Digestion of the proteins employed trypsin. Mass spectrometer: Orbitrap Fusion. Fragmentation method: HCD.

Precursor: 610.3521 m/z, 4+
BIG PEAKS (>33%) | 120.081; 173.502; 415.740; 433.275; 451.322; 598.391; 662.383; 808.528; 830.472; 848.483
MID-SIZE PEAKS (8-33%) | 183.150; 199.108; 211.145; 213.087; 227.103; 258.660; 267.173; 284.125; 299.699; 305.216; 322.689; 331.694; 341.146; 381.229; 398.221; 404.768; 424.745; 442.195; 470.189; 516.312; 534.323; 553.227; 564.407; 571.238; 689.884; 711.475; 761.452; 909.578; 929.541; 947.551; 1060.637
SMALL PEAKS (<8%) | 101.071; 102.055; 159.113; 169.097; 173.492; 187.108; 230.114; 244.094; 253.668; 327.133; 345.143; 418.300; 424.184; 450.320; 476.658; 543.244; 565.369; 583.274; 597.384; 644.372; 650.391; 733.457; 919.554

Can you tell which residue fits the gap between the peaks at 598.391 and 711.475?
The gap is 113.084, which matches leucine or isoleucine (L/I), residue mass 113.084.

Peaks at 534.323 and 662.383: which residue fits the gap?
The two peaks differ by 128.060; this matches glutamine (Q), residue mass 128.059.

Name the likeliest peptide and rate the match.
  [TMTpro]-QTQVSVLPEGGETPLFK[TMTpro]: 99%

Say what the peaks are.
101.071 -> imm Q, 102.055 -> imm E, 120.081 -> imm F, 159.113 -> internal VS-CO, 169.097 -> internal VS-H2O, 183.150 -> internal LP-CO, 187.108 -> internal VS, 199.108 -> internal TP, 211.145 -> internal LP, 227.103 -> internal PE, 230.114 -> internal TQ, 244.094 -> internal EGG, 284.125 -> internal PEG, 299.699 -> y2++, 305.216 -> tag ion, 341.146 -> internal PEGG, 345.143 -> internal GGET, 404.768 -> y4++, 433.275 -> b1, 451.322 -> y1, 470.189 -> internal PEGGE, 516.312 -> b2-H2O, 534.323 -> b2, 571.238 -> internal PEGGET, 598.391 -> y2, 644.372 -> b3-H2O, 662.383 -> b3, 689.884 -> y10++, 711.475 -> y3, 733.457 -> a4, 761.452 -> b4, 808.528 -> y4, 830.472 -> b5-H2O, 848.483 -> b5, 909.578 -> y5, 919.554 -> a6, 929.541 -> b6-H2O, 947.551 -> b6, 1060.637 -> b7

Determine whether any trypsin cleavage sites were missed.
The peptide contains none.

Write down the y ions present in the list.
y1, y2, y3, y4, y5 and y10.

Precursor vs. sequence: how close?
m/z calculated: 610.3501. Resulting error: +3.2 ppm.

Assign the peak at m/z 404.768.
The identity of the m/z 404.768 peak is y4++: the last 4 residues (PLFK), charge 2+.